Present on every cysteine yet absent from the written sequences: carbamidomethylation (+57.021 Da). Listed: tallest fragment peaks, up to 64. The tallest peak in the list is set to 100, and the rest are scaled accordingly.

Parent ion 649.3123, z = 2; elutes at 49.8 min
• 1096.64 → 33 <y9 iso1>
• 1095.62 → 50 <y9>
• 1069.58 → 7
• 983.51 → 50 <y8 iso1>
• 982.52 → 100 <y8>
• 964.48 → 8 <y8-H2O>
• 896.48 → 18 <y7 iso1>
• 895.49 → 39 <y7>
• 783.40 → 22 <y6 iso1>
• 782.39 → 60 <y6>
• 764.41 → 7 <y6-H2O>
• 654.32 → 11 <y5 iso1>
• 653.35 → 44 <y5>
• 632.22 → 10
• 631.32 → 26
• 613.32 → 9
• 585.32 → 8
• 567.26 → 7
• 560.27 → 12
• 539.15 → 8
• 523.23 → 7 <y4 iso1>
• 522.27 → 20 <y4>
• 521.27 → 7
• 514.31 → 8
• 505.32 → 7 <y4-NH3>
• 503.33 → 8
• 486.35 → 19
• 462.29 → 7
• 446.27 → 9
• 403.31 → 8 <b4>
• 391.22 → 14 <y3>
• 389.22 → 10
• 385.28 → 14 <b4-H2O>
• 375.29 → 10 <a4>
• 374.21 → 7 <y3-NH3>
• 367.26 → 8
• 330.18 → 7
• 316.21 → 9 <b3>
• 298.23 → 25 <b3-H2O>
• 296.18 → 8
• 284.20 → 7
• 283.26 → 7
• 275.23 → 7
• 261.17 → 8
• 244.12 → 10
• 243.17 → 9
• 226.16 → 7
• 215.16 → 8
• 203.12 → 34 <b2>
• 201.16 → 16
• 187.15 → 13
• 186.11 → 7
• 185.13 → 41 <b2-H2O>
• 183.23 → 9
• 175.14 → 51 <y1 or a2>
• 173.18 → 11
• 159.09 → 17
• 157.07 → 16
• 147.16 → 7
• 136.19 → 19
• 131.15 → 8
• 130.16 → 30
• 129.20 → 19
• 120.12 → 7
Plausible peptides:
- TTLSLEMMSER | 99%
Modified residues: none
Calculated mass: 1296.6054 Da
Precursor mass error: +3.6 ppm
Explained intensity: 62%
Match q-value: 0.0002
Protein: NAD-specific glutamate dehydrogenase (Tb09.160.4310, Q38EX6)
Organism: Trypanosoma brucei
Observed mass: 1296.610 Da

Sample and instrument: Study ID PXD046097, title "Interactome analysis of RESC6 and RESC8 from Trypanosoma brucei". Biological source: Trypanosoma brucei. Sample conditions: strain: procyclic form 29-13; material: mitochondrial extract; extract: streptavidin pulldown of biotinylated proteins; genotype: RESC6-TurboID, RESC14 RNAi. Enzyme used for proteolysis: trypsin. Fragmentation by HCD; spectra measured on Orbitrap Fusion Lumos. Expect fragment mass errors of up to 0.5 m/z.